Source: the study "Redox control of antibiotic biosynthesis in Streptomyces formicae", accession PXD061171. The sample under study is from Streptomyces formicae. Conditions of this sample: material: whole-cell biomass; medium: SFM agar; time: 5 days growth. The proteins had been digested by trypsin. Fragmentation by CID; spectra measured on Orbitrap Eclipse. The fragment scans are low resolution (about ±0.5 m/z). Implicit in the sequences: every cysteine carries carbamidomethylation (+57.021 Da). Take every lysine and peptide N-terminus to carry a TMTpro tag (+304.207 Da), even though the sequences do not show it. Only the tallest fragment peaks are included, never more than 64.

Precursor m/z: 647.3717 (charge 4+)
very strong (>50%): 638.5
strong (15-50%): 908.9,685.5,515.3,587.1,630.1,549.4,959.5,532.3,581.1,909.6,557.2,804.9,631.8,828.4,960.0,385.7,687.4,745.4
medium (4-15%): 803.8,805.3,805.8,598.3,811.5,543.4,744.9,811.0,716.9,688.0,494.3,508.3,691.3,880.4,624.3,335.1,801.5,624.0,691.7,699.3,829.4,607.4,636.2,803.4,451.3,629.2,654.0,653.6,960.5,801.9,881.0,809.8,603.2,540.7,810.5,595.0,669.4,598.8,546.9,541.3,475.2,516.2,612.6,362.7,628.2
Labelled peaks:
ion	m/z
y4	515.3
y5	628.2
y6	699.3
y7	828.4
y9²⁺	687.4
y10²⁺	744.9
y11²⁺	801.5
y14²⁺	908.9
y15²⁺	959.5
b2	475.2
b3	532.3
b4	669.4
b5²⁺	385.7
b10²⁺	607.4
b15-H2O³⁺ or y16³⁺	685.5
y13²⁺ or b12²⁺	880.4
y4 iso1	516.2
y7 iso1	829.4
Top hit: GLGHTGGTLDKLEAIPGWR (confidence 99%)
Explained intensity: 30% | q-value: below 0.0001 | From protein: Thymidine phosphorylase (KY5_5023, A0A291QEA3) | Organism: Streptomyces formicae | Precursor neutral mass: 2585.458 Da | Stretches of unproven order: G1-L2, G6-T8, K11-L12, P16-R19